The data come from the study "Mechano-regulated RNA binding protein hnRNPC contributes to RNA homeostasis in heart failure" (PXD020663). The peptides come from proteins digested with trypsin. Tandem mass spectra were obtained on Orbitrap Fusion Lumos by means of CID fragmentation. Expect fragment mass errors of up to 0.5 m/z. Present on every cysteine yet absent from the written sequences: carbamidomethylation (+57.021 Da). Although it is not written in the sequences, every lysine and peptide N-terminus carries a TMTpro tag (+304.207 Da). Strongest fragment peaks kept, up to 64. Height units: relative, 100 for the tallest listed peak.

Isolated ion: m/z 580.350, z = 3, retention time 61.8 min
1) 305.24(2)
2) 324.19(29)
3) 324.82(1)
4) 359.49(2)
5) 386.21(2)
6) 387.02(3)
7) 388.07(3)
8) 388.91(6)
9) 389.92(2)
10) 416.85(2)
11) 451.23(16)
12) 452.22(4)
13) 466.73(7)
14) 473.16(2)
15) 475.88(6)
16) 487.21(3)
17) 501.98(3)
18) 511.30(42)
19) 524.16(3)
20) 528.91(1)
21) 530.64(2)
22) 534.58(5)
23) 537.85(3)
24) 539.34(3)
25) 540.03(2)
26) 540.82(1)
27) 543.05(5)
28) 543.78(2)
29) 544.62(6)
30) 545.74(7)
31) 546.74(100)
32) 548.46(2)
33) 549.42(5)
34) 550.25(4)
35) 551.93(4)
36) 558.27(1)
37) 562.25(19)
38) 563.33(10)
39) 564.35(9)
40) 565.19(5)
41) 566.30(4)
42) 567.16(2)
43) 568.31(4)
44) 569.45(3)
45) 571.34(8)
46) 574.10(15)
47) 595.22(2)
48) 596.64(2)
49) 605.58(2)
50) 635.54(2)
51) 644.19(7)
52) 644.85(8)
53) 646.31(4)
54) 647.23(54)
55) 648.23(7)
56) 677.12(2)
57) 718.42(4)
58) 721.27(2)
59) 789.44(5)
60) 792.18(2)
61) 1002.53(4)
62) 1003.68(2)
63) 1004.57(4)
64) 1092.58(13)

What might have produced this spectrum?
CVLSSVAAPVK
Confidence: confident, 99%

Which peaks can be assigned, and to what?
ion	m/z
y3^2	324.19
y1	451.23
y1 iso1	452.22
b6^2	475.88
b7^2	511.30
b8^2	546.74
b9^2	595.22
b10^2	644.85
y3	647.23
y3 iso1	648.23
y4	718.42
y5	789.44
b8	1092.58

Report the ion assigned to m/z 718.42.
The ion observed at m/z 718.42 is y4. It represents the last 4 residues (APVK), charge 1+.

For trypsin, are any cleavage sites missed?
Count: 0.